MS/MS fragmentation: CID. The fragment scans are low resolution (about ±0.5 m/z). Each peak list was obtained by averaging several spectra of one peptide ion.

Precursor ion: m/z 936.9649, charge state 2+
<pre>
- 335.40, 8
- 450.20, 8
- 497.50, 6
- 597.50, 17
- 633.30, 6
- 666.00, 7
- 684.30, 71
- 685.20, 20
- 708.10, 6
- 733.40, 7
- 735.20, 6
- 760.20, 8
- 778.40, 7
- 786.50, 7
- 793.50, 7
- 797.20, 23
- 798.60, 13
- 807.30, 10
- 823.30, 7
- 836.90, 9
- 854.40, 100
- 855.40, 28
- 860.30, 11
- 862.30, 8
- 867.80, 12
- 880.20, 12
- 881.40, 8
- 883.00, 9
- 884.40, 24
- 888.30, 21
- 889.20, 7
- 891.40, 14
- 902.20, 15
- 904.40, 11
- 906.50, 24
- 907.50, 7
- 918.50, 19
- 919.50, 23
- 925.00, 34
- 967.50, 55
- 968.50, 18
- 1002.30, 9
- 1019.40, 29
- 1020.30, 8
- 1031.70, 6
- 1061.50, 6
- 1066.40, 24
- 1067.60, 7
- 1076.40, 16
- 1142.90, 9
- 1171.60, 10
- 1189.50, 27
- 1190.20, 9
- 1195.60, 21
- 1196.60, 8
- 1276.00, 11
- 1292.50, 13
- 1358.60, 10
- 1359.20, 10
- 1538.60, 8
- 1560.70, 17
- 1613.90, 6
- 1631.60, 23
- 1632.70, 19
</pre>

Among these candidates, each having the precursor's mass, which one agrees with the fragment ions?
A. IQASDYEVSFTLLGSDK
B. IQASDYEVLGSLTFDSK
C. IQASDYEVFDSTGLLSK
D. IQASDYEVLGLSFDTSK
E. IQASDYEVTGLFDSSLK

D = IQASDYEVLGLSFDTSK. Matched fragment ions of the b and y series: 10 for A, 14 for B, 9 for C, 19 for D and 10 for E.

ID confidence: 99%
Marked peaks: y3 (335.40) | y4 (450.20) | y6 (684.30) | y6 iso1 (685.20) | y7 (797.20) | b7 (807.30) | y8 (854.40) | y8 iso1 (855.40) | b8-H2O (888.30) | b8-H2O iso1 (889.20) | b8 (906.50) | b8 iso1 (907.50) | y9 (967.50) | y9 iso1 (968.50) | b9-NH3 (1002.30) | b9 (1019.40) | b9 iso1 (1020.30) | y10 (1066.40) | y10 iso1 (1067.60) | b10 (1076.40) | b11-H2O (1171.60) | b11 (1189.50) | y11 (1195.60) | y11 iso1 (1196.60) | y12 (1358.60) | b14 (1538.60) | y14 (1560.70) | y15-H2O (1613.90) | y15 (1631.60) | y15 iso1 (1632.70)